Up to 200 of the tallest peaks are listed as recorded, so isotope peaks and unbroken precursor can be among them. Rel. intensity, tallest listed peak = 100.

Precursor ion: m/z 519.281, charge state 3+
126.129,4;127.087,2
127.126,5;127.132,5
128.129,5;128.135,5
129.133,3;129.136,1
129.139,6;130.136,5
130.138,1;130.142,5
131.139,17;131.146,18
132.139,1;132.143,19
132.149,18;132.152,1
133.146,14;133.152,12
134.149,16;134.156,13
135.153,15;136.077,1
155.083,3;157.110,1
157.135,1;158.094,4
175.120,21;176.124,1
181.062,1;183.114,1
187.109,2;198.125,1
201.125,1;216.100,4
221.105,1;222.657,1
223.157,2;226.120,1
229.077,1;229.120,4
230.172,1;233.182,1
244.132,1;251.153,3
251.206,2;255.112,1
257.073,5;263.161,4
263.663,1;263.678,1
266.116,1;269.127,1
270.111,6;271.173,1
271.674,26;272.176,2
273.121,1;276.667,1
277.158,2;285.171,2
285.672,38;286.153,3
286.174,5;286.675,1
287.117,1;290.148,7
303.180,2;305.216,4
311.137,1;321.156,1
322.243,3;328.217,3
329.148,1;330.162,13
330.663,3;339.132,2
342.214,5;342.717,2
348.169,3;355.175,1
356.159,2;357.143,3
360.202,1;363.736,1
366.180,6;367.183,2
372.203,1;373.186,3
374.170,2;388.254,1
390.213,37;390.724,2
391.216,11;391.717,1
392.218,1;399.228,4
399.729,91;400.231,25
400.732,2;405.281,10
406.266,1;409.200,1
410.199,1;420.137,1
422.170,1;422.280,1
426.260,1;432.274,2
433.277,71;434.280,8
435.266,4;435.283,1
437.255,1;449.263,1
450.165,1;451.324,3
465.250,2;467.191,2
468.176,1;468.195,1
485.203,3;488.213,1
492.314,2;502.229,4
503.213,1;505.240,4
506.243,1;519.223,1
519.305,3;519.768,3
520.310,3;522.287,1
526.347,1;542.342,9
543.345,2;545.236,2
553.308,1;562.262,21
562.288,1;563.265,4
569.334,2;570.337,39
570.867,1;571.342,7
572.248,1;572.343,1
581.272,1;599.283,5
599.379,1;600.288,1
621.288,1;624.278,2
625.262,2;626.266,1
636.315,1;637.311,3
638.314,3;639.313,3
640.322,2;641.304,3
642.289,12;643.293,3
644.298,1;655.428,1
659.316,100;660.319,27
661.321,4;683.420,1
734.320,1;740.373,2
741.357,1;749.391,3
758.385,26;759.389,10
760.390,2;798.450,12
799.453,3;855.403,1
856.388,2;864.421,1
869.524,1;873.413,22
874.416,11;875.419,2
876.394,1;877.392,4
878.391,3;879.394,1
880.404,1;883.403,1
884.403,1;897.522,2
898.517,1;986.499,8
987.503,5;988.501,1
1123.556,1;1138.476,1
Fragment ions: 175.120 = y1 +R; 303.180 = y2 +Q; 390.213 = y3 +S; 505.240 = y4 +D; 562.262 = y5 +G; 659.316 = y6 +P; 330.162 = y6^2; 758.385 = y7 +V; 873.413 = y8 +D; 986.499 = y9 +L; 1123.556 = y10 +H; 562.288 = y10^2; 433.277 = b1 +(tmtpro)-Q; 570.337 = b2 +H; 285.672 = b2^2; 683.420 = b3 +L; 342.214 = b3^2; 798.450 = b4 +D; 399.729 = b4^2; 897.522 = b5 +V; 449.263 = b5^2; 157.110 = y1-H2O; 158.094 = y1-NH3; 285.171 = y2-H2O; 286.153 = y2-NH3; 372.203 = y3-H2O; 373.186 = y3-NH3; 488.213 = y4-NH3; 545.236 = y5-NH3; 273.121 = y5-NH3^2; 641.304 = y6-H2O; 642.289 = y6-NH3; 321.156 = y6-H2O^2; 740.373 = y7-H2O; 741.357 = y7-NH3; 855.403 = y8-H2O; 856.388 = y8-NH3; 553.308 = b2-NH3; 276.667 = b2-H2O^2; 277.158 = b2-NH3^2; 390.724 = b4-H2O^2; 405.281 = a1; 542.342 = a2; 655.428 = a3; 869.524 = a5; 127.087 = int(PG-CO); 155.083 = int(PG); 201.125 = int(LD-CO); 216.100 = int(SQ); 223.157 = int(HL-CO); 229.120 = int(LD); 251.153 = int(HL); 270.111 = int(PGD); 357.143 = int(PGDS); 366.180 = int(HLD); 465.250 = int(HLDV); 485.203 = int(PGDSQ); 305.216 = intact tag; 126.129 = reporter ion; 127.126 = reporter ion; 127.132 = reporter ion; 128.129 = reporter ion; 128.135 = reporter ion; 129.133 = reporter ion; 129.136 = reporter ion; 129.139 = reporter ion; 130.136 = reporter ion; 130.138 = reporter ion; 130.142 = reporter ion; 131.139 = reporter ion; 131.146 = reporter ion; 132.139 = reporter ion; 132.143 = reporter ion; 132.149 = reporter ion; 132.152 = reporter ion; 133.146 = reporter ion; 133.152 = reporter ion; 134.149 = reporter ion; 134.156 = reporter ion; 135.153 = reporter ion; 176.124 = y1 M+1; 286.174 = b2^2 M+1; 286.675 = b2^2 M+2; 330.663 = y6^2 M+1; 342.717 = b3^2 M+1; 367.183 = int(HLD) M+1; 391.216 = y3 M+1; 392.218 = y3 M+2; 400.231 = b4^2 M+1; 400.732 = b4^2 M+2; 434.280 = b1 M+1; 435.283 = b1 M+2; 506.243 = y4 M+1; 543.345 = a2 M+1; 563.265 = y5 M+1; 571.342 = b2 M+1; 572.343 = b2 M+2; 643.293 = y6-NH3 M+1; 644.298 = y6-NH3 M+2; 660.319 = y6 M+1; 661.321 = y6 M+2; 759.389 = y7 M+1; 760.390 = y7 M+2; 799.453 = b4 M+1; 874.416 = y8 M+1; 875.419 = y8 M+2; 898.517 = b5 M+1; 987.503 = y9 M+1; 988.501 = y9 M+2
Rank 1: (tmtpro)-QHLDVPGDSQR (99%)
Mods: a TMTpro tag on the N-terminus | Formula: C59[13C]7H107N19[15N]2O22 | Matched intensity: 84% | Bond coverage: 10 of 10 | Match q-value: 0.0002 | Species: Mus musculus | Precursor neutral mass: 1554.821 Da | Stretches of unproven order: none

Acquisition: Sample: Mus musculus. The study examines how protein solubility changes in mouse neocortex during aging, profiling the insoluble proteome (insolubilome) as a readout of proteostasis. Neocortex tissue fractions from mice of different ages were labelled with 18-plex TMT, pooled and fractionated, so every run contains all conditions. Conditions of this sample: run type: fraction series; material: neocortex; fraction: basic pH fraction 42. The protease here was trypsin. Mass spectrometer Orbitrap Exploris 480, fragmentation HCD.